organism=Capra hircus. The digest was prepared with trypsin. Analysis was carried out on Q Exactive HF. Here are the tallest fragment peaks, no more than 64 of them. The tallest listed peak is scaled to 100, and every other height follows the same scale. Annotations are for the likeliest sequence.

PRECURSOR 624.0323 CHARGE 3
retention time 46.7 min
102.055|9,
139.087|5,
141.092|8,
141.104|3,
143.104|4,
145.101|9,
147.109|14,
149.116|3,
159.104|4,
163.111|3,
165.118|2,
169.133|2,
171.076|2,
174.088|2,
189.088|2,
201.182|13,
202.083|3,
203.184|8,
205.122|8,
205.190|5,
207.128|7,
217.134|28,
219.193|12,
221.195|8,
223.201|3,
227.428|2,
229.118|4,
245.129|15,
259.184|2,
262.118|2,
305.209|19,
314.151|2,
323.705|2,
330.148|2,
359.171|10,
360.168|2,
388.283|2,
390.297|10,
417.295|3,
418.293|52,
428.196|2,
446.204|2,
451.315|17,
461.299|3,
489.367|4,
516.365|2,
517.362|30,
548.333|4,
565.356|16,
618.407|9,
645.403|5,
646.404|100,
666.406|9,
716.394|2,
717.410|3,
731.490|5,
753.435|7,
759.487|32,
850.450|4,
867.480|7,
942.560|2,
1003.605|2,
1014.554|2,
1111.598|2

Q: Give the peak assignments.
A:
y1: 451.315
y2: 565.356
y3: 666.406
y4: 753.435
y5: 867.480
y6: 1014.554
y7: 1111.598
b1: 418.293
b2: 517.362
b3: 646.404
b4: 759.487
b6: 1003.605
y2-NH3: 548.333
y5-NH3: 850.450
a1: 390.297
a2: 489.367
a3: 618.407
a4: 731.490
internal NS-CO: 174.088
internal NS: 202.083
internal PF-CO: 217.134
internal VE: 229.118
internal PF: 245.129
internal FN: 262.118
internal PFN: 359.171
internal PFNS: 446.204
immonium E: 102.055
cleaved tag: 305.209

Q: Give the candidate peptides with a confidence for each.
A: [iTRAQ8plex]-IVEIPFNSTNK[iTRAQ8plex]
Conf.: 99%

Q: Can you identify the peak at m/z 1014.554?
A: That peak, m/z 1014.554, is y6: the last 6 residues (FNSTNK), charge 1+.

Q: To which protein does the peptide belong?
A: Sodium/potassium-transporting ATPase subunit alpha-1 (A0A8C2RUY5), residues 475 to 485; the same sequence is also encoded elsewhere (other genes: 6).

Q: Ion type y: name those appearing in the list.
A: y1, y2, y3, y4, y5, y6 and y7.

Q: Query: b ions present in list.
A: b1, b2, b3, b4 and b6.